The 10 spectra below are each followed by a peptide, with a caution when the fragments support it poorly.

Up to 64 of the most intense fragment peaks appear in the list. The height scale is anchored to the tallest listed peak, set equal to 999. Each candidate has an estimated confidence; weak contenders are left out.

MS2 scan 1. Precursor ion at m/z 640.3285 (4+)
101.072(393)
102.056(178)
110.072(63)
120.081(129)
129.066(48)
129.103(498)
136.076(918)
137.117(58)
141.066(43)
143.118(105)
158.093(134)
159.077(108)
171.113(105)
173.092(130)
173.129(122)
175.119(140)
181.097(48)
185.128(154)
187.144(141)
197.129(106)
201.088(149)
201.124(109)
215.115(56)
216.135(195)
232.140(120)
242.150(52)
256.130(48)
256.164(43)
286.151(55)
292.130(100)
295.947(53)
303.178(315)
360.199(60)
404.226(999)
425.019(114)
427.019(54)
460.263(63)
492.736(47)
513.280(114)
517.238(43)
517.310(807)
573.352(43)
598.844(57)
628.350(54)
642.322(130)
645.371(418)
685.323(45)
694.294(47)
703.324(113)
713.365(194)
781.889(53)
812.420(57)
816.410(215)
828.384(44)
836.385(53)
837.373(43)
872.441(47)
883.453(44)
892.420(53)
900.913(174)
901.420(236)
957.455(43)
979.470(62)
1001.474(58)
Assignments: 175.119: y1; 232.140: y2; 303.178: y3; 404.226: y4; 517.310: y5; 645.371: y6; 216.135: b2; 703.324: b7; 816.410: b8; 979.470: b9; 836.385: b14²⁺; 900.913: b15²⁺; 957.455: b16²⁺; 158.093: y1-NH3; 215.115: y2-NH3; 286.151: y3-NH3; 628.350: y6-NH3; 781.889: y13-NH3²⁺; 685.323: b7-H2O; 892.420: b15-NH3²⁺; 129.066: internal AG; 173.092: internal TA; 173.129: internal SL-CO; 201.088: internal AE; 201.124: internal SL; 242.150: internal LQ; 292.130: internal YQ; 101.072: imm. Q; 102.056: imm. E; 136.076: imm. Y; 901.420: b15²⁺ 13C
Likeliest peptide: SKAEAESLYQSK[+57.0215]YEELQITAGR (0.30); SKAEAESLYQSKYE[+57.0215]ELQITAGR (0.25); SKAEAESLYQSKYEE[+57.0215]LQITAGR (0.15)
Positional isomers that this scan does not fully resolve.

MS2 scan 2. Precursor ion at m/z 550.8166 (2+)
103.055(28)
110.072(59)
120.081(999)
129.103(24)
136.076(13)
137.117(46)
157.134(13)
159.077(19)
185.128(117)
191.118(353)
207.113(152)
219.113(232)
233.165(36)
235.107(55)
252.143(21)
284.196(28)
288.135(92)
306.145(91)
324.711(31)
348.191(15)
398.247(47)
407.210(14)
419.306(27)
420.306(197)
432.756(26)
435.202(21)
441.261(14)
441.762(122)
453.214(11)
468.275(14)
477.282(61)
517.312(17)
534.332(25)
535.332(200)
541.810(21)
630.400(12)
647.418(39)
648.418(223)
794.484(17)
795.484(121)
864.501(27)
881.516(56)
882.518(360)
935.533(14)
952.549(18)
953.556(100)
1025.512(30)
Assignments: 185.128: y1; 284.196: y2; 420.306: y3; 535.332: y4; 648.418: y5; 324.711: y5²⁺; 795.484: y6; 398.247: y6²⁺; 882.518: y7; 441.762: y7²⁺; 953.556: y8; 477.282: y8²⁺; 219.113: b2; 306.145: b3; 453.214: b4; 630.400: y5-H2O; 864.501: y7-H2O; 432.756: y7-H2O²⁺; 468.275: y8-H2O²⁺; 288.135: b3-H2O; 435.202: b4-H2O; 191.118: a2; 541.810: p-H2O²⁺; 159.077: internal AS; 207.113: internal SF-CO; 235.107: internal SF; 252.143: internal DK[+8.0142]; 348.191: internal SFI; 120.081: imm. F
Likeliest peptide: FASFIDK[+8.0142]VR[+10.0083] (0.99)
Elemental formula: C39[13C]12H79N7[15N]6O13
Precursor mass error: +3.8 ppm
Bond coverage: 8 of 8
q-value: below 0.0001

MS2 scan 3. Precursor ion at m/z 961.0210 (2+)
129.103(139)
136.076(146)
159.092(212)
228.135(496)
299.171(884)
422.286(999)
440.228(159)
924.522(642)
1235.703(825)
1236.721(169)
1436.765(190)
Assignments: 422.286: y4; 924.522: y8; 1235.703: y11; 1436.765: y13; 228.135: b2; 299.171: b3; 136.076: imm. Y; 159.092: imm. W
Likeliest peptide: INAWNSPTLPIYEPGLK[+8.0142] (0.90)
Elemental formula: C84[13C]6H137N19[15N]2O25
Precursor mass error: +2.0 ppm
Bond coverage: 6 of 16
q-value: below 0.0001

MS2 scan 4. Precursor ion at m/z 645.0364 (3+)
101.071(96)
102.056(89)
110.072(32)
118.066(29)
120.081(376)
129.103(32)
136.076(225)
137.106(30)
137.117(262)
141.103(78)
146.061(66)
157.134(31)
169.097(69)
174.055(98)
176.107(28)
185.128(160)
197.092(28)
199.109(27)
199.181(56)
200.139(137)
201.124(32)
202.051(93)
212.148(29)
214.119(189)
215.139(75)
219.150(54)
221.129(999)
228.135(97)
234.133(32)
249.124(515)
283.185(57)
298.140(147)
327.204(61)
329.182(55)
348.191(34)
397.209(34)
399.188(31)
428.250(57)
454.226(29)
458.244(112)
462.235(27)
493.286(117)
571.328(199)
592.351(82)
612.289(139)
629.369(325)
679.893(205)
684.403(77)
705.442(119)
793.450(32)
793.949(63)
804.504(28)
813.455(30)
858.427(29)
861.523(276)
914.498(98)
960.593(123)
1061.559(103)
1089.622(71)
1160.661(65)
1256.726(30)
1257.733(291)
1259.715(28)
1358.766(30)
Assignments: 185.128: y1; 493.286: y4; 592.351: y5; 705.442: y6; 804.504: y7; 861.523: y8; 960.593: y9; 1089.622: y10; 1160.661: y11; 1257.733: y12; 629.369: y12²⁺; 1358.766: y13; 679.893: y13²⁺; 793.450: y15²⁺; 249.124: b2; 348.191: b3; 462.235: b4; 221.129: a2; 141.103: internal PA-CO; 169.097: internal PA; 199.109: internal TP; 200.139: internal NI-CO; 214.119: internal VN; 215.139: internal IT; 228.135: internal NI; 298.140: internal PAE; 327.204: internal VNI; 329.182: internal NIT; 397.209: internal PAEV; 399.188: internal TPAE; 428.250: internal VNIT; 454.226: internal PAEVG; 102.056: imm. E; 120.081: imm. F
Likeliest peptide: TFVNITPAEVGVLVGK[+8.0142]DR[+10.0083] (0.99)
Elemental formula: C74[13C]12H143N17[15N]6O26
Precursor mass error: +3.8 ppm
Bond coverage: 14 of 17
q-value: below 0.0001

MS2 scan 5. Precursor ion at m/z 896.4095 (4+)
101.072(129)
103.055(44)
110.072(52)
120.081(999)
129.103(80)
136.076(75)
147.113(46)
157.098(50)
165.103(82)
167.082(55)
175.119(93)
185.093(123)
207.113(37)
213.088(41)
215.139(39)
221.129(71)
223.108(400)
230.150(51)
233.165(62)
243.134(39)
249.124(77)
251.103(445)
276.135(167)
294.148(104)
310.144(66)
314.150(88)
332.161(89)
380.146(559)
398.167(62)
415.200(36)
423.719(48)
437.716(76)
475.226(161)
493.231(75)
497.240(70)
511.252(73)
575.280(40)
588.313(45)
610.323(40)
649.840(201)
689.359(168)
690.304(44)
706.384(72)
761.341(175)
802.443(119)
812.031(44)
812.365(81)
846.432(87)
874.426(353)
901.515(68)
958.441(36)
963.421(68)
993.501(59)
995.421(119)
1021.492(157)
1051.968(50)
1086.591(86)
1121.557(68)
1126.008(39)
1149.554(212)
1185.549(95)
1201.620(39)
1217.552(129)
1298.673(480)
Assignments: 147.113: y1; 310.144: y2; 995.421: y17²⁺; 1051.968: y18²⁺; 1217.552: y21²⁺; 812.031: y21³⁺; 690.304: b5; 761.341: b6; 874.426: b7; 437.716: b7²⁺; 1021.492: b8; 511.252: b8²⁺; 1149.554: b9; 575.280: b9²⁺; 129.103: y1-H2O; 493.231: y4-NH3; 963.421: y17-CH4SO²⁺; 1185.549: y21-CH4SO²⁺; 846.432: a7; 993.501: a8; 1121.557: a9; 314.150: internal PSF-H2O; 332.161: internal PSF; 101.072: imm. Q; 110.072: imm. H; 120.081: imm. F; 812.365: y21³⁺ 13C
Likeliest peptide: FRC[+57.0215]PEALFQPSFLGM[+15.9949]ESC[+57.0215]GIHETTFNSIM[+31.9898]K (0.40)

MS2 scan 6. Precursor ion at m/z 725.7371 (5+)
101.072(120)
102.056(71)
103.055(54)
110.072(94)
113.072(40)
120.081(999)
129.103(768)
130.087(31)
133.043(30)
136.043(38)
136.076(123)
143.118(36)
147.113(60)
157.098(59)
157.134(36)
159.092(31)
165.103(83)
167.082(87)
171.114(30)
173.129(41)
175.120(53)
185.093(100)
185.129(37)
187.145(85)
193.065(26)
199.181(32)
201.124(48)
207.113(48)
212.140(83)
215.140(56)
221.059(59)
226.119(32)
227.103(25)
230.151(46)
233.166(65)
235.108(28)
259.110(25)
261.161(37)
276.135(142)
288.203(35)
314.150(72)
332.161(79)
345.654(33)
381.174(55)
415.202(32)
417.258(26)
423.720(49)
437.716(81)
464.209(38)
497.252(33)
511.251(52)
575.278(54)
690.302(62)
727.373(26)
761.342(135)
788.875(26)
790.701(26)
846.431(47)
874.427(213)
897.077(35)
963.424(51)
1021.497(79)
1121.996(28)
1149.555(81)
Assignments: 147.113: y1; 464.209: b3; 690.302: b5; 345.654: b5²⁺; 761.342: b6; 381.174: b6²⁺; 874.427: b7; 437.716: b7²⁺; 1021.497: b8; 511.251: b8²⁺; 1149.555: b9; 575.278: b9²⁺; 129.103: y1-H2O; 130.087: y1-NH3; 230.151: y2-CH4SO; 846.431: a7; 101.072: imm. Q; 102.056: imm. E; 110.072: imm. H; 120.081: imm. F; 133.043: imm. C(cam)
Likeliest peptide: FRC[+57.0215]PEALFQPC[+57.0215]FLGMESC[+57.0215]GIHETTFNSIM[+15.9949]K at M+1 (0.30); FRC[+57.0215]PEALFQPC[+57.0215]FLGM[+15.9949]ESC[+57.0215]GIHETTFNSIMK at M+1 (0.25)
Positional isomers that this scan does not fully resolve.

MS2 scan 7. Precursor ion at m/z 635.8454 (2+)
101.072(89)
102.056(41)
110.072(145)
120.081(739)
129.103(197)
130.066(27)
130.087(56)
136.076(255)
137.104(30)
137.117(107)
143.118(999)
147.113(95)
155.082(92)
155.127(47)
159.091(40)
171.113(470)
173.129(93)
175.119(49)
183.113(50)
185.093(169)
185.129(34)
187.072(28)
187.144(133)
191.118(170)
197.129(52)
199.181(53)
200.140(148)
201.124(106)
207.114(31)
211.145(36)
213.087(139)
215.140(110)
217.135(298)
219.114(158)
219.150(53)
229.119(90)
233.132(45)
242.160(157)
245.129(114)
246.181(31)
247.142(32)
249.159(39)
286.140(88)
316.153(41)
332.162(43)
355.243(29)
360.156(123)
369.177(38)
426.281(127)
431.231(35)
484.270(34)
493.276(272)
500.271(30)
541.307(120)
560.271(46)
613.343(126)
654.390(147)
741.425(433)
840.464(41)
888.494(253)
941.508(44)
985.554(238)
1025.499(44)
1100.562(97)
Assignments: 155.127: y1; 242.160: y2; 355.243: y3; 426.281: y4; 541.307: y5; 654.390: y6; 741.425: y7; 888.494: y8; 985.554: y9; 493.276: y9²⁺; 171.113: b2; 286.140: b3; 137.117: y1-H2O; 484.270: y9-H2O²⁺; 143.118: a2; 173.129: internal SL-CO; 183.113: internal SL-H2O; 185.093: internal DP-CO; 185.129: internal AL; 187.072: internal DA; 201.124: internal SL; 213.087: internal DP; 217.135: internal PF-CO; 229.119: internal ID; 245.129: internal PF; 316.153: internal SLD; 332.162: internal PFS; 360.156: internal DPF; 560.271: internal PFSLD; 120.081: imm. F
Likeliest peptide: GIDPFSLDALSK[+8.0142] (0.99)
Elemental formula: C51[13C]6H91N11[15N]2O19
Precursor mass error: +5.2 ppm
Bond coverage: 10 of 11
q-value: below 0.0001

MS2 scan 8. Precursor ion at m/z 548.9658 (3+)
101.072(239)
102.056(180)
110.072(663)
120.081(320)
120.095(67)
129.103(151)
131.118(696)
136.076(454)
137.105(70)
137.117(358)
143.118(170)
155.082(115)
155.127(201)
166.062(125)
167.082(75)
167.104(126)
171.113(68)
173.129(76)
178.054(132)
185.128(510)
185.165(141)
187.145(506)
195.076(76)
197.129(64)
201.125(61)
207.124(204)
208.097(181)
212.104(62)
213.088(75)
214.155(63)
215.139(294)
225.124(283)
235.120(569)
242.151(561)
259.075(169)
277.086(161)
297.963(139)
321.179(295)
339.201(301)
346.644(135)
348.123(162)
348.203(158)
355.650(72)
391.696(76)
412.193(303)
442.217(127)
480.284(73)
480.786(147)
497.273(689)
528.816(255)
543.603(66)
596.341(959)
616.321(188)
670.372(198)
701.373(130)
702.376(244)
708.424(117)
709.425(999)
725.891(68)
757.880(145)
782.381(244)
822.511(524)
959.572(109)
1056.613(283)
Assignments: 185.128: y1; 339.201: y3; 497.273: y5; 596.341: y6; 709.425: y7; 822.511: y8; 959.572: y9; 480.284: y9²⁺; 1056.613: y10; 528.816: y10²⁺; 242.151: b2; 412.193: b7²⁺; 702.376: b13²⁺; 757.880: y14-NH3²⁺; 225.124: b2-NH3; 214.155: a2; 155.082: internal PG; 207.124: internal PH-CO; 235.120: internal PH; 259.075: internal M[+15.9949]E-H2O; 277.086: internal M[+15.9949]E; 348.123: internal M[+15.9949]EA; 348.203: internal PHI; 101.072: imm. Q; 102.056: imm. E; 110.072: imm. H
Likeliest peptide: LQM[+15.9949]EAPHIIVGTPGR[+10.0083] (0.99)
Elemental formula: C65[13C]6H119N17[15N]4O21S
Precursor mass error: +3.8 ppm
Bond coverage: 10 of 14
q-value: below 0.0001

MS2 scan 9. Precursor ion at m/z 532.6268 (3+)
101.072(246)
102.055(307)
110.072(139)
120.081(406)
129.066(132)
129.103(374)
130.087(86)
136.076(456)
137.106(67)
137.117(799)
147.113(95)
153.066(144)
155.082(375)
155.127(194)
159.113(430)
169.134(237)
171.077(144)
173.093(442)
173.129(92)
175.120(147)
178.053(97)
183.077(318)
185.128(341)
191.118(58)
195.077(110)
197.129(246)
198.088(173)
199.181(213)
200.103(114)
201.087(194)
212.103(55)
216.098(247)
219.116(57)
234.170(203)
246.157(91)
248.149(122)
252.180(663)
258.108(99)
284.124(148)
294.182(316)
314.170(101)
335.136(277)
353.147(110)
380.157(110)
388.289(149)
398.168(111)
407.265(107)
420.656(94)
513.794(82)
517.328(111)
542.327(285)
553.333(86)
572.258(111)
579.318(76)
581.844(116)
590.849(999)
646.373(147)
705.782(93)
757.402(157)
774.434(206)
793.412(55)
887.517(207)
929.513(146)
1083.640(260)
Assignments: 155.127: y1; 252.180: y2; 388.289: y3; 517.328: y4; 646.373: y5; 774.434: y6; 887.517: y7; 1083.640: y9; 542.327: y9²⁺; 590.849: y10²⁺; 201.087: b2; 137.117: y1-H2O; 234.170: y2-H2O; 757.402: y6-NH3; 581.844: y10-H2O²⁺; 183.077: b2-H2O; 284.124: b3-H2O; 398.168: b4-H2O; 102.055: a1; 173.093: a2; 294.182: internal PPV; 407.265: internal PPVI; 101.072: imm. Q
Likeliest peptide: EATNPPVIQEEK[+8.0142]PK[+8.0142] (0.99)
Elemental formula: C57[13C]12H114N14[15N]4O24
Precursor mass error: +3.0 ppm
Bond coverage: 10 of 13
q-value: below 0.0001

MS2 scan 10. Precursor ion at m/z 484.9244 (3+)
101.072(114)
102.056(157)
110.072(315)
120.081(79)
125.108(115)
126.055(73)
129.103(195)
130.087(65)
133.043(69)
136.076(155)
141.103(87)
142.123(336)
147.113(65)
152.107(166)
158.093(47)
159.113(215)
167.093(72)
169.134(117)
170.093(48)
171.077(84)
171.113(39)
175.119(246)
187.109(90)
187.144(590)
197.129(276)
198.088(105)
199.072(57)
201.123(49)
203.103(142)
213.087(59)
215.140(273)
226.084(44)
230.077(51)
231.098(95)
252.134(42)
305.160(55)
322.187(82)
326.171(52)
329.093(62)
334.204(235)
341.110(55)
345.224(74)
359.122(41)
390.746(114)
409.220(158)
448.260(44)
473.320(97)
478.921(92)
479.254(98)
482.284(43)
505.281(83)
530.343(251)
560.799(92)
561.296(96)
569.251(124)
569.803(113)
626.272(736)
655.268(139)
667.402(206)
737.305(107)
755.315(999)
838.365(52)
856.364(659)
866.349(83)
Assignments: 147.113: y1; 473.320: y4; 667.402: y5; 334.204: y5²⁺; 390.746: y6²⁺; 448.260: y7²⁺; 505.281: y8²⁺; 569.803: y9²⁺; 129.103: y1-H2O; 130.087: y1-NH3; 560.799: y9-H2O²⁺; 198.088: b2-H2O; 199.072: b2-NH3; 655.268: b6-H2O; 101.072: a1; 478.921: p-H2O³⁺; 479.254: p-NH3³⁺; 341.110: internal END-H2O; 359.122: internal END; 102.056: imm. E; 110.072: imm. H; 561.296: y9-H2O²⁺ 13C
Likeliest peptide: QSVENDIH[+57.0215]GLRK (0.35)

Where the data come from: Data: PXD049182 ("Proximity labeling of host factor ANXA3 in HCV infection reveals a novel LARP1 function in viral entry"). Recorded for this sample: organism: Homo sapiens; hepatitis C virus; strain: Huh7.5; material: cell lysate streptavidin pull-down; extract: biotinylated proteins, streptavidin enrichment, in-gel trypsin digest. Digested with trypsin. Instrument: Q Exactive, HCD.